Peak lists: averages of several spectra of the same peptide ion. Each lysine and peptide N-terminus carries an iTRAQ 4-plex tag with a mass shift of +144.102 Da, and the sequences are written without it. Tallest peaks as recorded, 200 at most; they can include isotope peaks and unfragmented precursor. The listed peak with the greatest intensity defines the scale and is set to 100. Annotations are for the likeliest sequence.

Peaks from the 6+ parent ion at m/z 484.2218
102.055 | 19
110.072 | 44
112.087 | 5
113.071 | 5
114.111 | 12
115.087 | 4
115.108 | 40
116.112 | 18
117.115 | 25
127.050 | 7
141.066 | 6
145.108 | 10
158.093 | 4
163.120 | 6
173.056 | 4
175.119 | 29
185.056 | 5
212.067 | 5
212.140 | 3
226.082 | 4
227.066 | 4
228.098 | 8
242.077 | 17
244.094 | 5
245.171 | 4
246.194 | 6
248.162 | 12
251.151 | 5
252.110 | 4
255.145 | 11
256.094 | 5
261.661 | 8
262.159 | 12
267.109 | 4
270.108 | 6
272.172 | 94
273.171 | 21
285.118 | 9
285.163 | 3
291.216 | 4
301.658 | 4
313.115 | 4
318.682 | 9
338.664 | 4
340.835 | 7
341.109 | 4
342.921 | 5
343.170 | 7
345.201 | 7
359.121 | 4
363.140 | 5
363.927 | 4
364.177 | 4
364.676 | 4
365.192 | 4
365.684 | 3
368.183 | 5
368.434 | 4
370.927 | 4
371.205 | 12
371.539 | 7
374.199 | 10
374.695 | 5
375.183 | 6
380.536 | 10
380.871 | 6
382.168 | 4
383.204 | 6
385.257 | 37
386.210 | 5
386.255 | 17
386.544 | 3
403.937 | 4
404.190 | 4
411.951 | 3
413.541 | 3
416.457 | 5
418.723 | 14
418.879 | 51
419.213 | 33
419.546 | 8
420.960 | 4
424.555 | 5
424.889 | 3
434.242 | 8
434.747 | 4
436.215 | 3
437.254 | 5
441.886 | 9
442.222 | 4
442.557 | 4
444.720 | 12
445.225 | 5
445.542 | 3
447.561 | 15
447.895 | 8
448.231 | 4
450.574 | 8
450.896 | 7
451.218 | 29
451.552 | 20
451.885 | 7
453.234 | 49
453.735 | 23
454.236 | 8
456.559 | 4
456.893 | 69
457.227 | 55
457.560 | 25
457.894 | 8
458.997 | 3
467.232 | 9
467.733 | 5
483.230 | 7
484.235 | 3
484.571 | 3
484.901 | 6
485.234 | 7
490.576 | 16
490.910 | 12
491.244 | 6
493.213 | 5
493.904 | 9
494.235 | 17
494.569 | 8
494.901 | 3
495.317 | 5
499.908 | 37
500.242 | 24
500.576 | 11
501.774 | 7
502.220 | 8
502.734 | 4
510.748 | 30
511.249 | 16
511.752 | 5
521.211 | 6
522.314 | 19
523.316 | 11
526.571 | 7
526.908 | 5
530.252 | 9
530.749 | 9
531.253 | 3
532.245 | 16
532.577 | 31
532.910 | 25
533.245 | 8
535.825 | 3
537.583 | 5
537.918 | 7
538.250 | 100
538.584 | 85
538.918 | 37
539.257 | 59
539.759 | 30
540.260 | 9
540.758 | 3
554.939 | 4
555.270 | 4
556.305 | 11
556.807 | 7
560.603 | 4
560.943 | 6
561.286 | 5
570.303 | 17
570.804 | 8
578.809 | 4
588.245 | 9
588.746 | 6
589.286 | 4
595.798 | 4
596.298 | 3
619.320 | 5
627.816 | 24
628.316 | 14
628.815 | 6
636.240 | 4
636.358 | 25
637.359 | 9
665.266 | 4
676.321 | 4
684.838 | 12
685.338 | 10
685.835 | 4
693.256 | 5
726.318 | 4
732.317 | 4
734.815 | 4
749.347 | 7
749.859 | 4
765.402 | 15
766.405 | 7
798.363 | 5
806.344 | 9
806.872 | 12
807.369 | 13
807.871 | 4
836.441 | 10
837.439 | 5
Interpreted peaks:
y1	175.119
y2	272.172
y3	385.257
y4	522.314
y4++	261.661
y5	636.358
y5++	318.682
y6	765.402
y6++	383.204
y7	836.441
y7++	418.723
y8++	502.220
y10++	588.245
b1	273.171
b3++	262.159
b6++	437.254
b7++	501.774
b8++	570.303
b8+++	380.536
b9++	627.816
b9+++	418.879
b10++	684.838
b10+++	456.893
b11+++	499.908
b12++	806.872
b12+++	538.250
y1-NH3	158.093
y2-NH3	255.145
y6-H2O++	374.199
y6-NH3++	374.695
y8-H3PO4++	453.234
y8-H2O++	493.213
y9-H3PO4++	510.748
y11-H3PO4++	595.798
b10-NH3++	676.321
b12-NH3++	798.363
a1	245.171
a3	495.317
int(GD)	173.056
int(NE-H2O)	226.082
int(NE)	244.094
int(LH)	251.151
int(NH)	252.110
int(EH)	267.109
int(DNE-H2O)	341.109
int(DNE)	359.121
int(NHL)	365.192
int(LHGH)	445.225
int(ENHL)	494.235
imm E	102.055
imm H	110.072
imm R-NH3	112.087
tag ion	145.108
reporter ion	114.111
reporter ion	115.108
reporter ion	116.112
reporter ion	117.115
b8+++ iso1	380.871
y3 iso1	386.255
b9+++ iso1	419.213
b9+++ iso2	419.546
y8-H3PO4++ iso1	453.735
y8-H3PO4++ iso2	454.236
b10+++ iso1	457.227
b10+++ iso2	457.560
b10+++ iso3	457.894
b11+++ iso1	500.242
b11+++ iso2	500.576
y9-H3PO4++ iso1	511.249
y9-H3PO4++ iso2	511.752
y4 iso1	523.316
b12+++ iso1	538.584
b12+++ iso2	538.918
b12+++ iso3	539.257
b8++ iso1	570.804
y10++ iso1	588.746
y11-H3PO4++ iso1	596.298
b9++ iso1	628.316
b9++ iso2	628.815
y5 iso1	637.359
b10++ iso1	685.338
b10++ iso2	685.835
y6 iso1	766.405
b12++ iso1	807.369
b12++ iso2	807.871
y7 iso1	837.439
Leading candidate: QLHGHREHDNEDLGDS(+79.97)AENHLPR
ID confidence: 99%
Mods: phosphorylation on S16
Formula: C113[13C]3H179N41[15N]O44P
Monoisotopic mass: 2899.2869 Da
Intensity explained: 67%
Bonds covered: 18 of 22
Residues the ladder does not order: L2-H3, G4-R6, G14-D15

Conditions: Sample origin: Mus musculus. Frag. method: HCD.